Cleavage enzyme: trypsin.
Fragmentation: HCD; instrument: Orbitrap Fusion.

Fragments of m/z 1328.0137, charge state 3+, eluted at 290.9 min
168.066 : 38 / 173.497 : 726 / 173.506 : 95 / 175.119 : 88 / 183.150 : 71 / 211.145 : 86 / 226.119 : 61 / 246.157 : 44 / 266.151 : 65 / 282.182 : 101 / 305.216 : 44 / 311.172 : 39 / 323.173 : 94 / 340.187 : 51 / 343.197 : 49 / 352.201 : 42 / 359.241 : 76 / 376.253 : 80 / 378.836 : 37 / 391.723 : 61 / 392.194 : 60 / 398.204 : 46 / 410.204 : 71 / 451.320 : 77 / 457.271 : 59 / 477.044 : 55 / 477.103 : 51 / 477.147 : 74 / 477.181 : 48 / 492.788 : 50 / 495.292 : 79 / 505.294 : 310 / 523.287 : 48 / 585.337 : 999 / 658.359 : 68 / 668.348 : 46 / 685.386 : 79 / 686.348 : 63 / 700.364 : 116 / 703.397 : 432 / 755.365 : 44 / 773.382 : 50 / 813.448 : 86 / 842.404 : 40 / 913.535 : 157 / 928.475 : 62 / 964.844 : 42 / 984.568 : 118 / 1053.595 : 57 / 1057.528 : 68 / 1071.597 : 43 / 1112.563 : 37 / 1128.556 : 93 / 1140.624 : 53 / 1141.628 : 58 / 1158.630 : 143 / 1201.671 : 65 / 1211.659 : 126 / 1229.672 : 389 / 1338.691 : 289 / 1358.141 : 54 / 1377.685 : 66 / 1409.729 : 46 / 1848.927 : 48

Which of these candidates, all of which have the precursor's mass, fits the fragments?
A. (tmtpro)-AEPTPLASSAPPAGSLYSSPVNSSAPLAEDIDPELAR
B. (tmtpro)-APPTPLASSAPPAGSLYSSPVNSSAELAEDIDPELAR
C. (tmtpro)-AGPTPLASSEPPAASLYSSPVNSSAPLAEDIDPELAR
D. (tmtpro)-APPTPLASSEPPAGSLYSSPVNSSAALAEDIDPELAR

Pick A, (tmtpro)-AEPTPLASSAPPAGSLYSSPVNSSAPLAEDIDPELAR.

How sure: 0.99
Peak assignments: 175.119: y1 | 183.150: int(PL-CO) | 211.145: int(PL) | 226.119: int(PAG) | 246.157: y2 | 266.151: int(APP) | 282.182: int(PLA) | 305.216: whole tag | 311.172: int(PVN) | 323.173: int(PPAG) | 340.187: int(PEL) | 359.241: y3 | 376.253: b1 | 398.204: int(SPVN) | 410.204: int(PPAGS) | 505.294: b2 | 523.287: int(PPAGSL) | 585.337: y5 | 685.386: b4-H2O | 700.364: y6 | 703.397: b4 | 813.448: y7 | 913.535: b6 | 928.475: y8 | 984.568: b7 | 1053.595: b8-H2O | 1057.528: y9 | 1071.597: b8 | 1128.556: y10 | 1140.624: b9-H2O | 1141.628: b9-H2O isotope | 1158.630: b9 | 1201.671: a10 | 1211.659: b10-H2O | 1229.672: b10 | 1338.691: y12 | 1409.729: y13